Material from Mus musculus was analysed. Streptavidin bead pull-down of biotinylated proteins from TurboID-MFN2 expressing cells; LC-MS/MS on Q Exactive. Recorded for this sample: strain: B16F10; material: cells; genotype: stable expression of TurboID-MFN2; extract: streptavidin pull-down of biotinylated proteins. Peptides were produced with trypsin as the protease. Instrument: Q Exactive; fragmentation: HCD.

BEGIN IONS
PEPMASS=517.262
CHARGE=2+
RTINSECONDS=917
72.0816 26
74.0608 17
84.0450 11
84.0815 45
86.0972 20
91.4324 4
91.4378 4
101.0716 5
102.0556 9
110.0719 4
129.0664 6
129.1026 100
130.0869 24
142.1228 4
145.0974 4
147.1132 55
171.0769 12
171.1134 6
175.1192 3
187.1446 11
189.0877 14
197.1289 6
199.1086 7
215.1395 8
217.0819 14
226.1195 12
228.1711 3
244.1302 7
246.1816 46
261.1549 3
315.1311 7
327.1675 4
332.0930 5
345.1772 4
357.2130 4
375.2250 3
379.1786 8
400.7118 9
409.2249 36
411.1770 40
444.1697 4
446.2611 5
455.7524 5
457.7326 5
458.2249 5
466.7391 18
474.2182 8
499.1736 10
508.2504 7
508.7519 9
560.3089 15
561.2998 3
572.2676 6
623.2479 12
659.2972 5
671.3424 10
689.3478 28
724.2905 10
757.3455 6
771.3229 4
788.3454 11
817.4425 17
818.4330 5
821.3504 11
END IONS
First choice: TDKENAEVK - 99%
Calculated monoisotopic mass: 1032.5088 Da; Share of listed intensity explained: 70%; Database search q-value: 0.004; Protein match: Kinectin (Ktn1, Q61595); Termini: one end was not made by the enzyme; Order not shown by the fragments: none
Fragment annotation: 72.08 -> imm V, 74.06 -> a1, 84.05 -> imm E-18, 84.08 -> imm K-17, 102.06 -> imm E, 129.10 -> y1-18, 130.09 -> y1-17, 147.11 -> y1, 189.09 -> a2, 217.08 -> b2, 228.17 -> y2-18, 244.13 -> DK internal, 246.18 -> y2, 315.13 -> ENA internal, 327.17 -> b3-18, 345.18 -> b3, 357.21 -> y3-18, 375.23 -> y3, 400.71 -> y7-17^2, 409.22 -> y7^2, 444.17 -> ENAE internal, 446.26 -> y4, 457.73 -> y8-18^2, 458.22 -> y8-17^2, 466.74 -> y8^2, 474.22 -> b4, 508.75 -> precursor-17^2, 560.31 -> y5, 659.30 -> b6, 671.34 -> y6-18, 689.35 -> y6, 771.32 -> b7-17, 788.35 -> b7, 817.44 -> y7